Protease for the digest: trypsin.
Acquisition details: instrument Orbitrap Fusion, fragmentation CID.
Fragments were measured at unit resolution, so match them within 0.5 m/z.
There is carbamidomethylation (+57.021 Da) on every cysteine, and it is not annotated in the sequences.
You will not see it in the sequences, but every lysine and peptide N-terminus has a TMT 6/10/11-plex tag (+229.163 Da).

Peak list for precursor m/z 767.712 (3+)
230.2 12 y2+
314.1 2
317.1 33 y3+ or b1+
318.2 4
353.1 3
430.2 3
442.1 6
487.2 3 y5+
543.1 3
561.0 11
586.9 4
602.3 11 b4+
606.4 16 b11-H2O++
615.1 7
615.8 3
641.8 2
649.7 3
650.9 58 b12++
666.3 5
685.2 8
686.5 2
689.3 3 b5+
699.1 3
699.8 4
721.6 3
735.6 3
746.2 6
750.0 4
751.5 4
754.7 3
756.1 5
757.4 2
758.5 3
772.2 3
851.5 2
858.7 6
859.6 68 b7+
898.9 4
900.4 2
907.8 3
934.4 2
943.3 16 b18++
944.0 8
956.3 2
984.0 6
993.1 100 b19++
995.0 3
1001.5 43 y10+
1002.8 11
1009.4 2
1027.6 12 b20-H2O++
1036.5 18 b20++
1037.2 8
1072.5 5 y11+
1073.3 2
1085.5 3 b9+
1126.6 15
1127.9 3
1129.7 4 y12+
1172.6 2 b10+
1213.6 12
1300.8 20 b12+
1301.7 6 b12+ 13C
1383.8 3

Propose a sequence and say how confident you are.
  SDAVSGLPESGAPCGSLAVSPN, 0.99

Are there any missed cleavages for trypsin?
No.

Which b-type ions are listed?
b4, b5, b7, b9, b10, b12, b18, b19 and b20.

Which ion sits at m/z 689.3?
The peak at m/z 689.3 is assigned to b5+, which represents the first 5 residues (SDAVS), charge 1+.

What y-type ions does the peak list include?
y2, y5, y10, y11 and y12.